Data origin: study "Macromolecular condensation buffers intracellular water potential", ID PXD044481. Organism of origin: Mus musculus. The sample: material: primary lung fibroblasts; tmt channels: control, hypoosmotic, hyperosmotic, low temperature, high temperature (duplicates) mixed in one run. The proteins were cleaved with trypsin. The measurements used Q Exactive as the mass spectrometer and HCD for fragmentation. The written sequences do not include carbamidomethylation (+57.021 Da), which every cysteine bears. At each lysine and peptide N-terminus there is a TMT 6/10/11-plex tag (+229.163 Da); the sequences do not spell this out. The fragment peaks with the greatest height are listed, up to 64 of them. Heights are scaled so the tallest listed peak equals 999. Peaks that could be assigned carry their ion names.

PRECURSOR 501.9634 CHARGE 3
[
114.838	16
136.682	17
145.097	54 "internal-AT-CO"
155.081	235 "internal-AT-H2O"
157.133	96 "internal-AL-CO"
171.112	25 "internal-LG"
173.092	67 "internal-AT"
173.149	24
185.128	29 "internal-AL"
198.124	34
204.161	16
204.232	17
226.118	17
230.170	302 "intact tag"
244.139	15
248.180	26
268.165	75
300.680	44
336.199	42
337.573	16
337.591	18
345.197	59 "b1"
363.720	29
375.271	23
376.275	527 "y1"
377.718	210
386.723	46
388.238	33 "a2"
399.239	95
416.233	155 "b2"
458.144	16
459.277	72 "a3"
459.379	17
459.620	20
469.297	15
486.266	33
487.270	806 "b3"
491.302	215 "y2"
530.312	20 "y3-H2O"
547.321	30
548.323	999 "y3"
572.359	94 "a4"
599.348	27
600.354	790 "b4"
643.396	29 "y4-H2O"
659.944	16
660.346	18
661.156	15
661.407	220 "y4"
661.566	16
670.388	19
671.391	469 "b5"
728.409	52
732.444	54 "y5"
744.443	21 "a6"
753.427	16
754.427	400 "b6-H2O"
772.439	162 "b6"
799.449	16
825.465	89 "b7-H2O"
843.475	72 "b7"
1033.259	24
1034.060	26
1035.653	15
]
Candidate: DAALATALGDK (very high, 99%)
Modified residues: only the fixed ones
Molecular formula: C60[13C]8H116N14[15N]2O21
Theoretical neutral mass: 1502.8710 Da
Precursor mass error: -1.7 ppm
Matched intensity: 84%
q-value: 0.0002
Protein: Lamin-B1 (Lmnb1, P14733)
Measured neutral mass: 1502.868 Da
Residues whose order the peaks leave open: none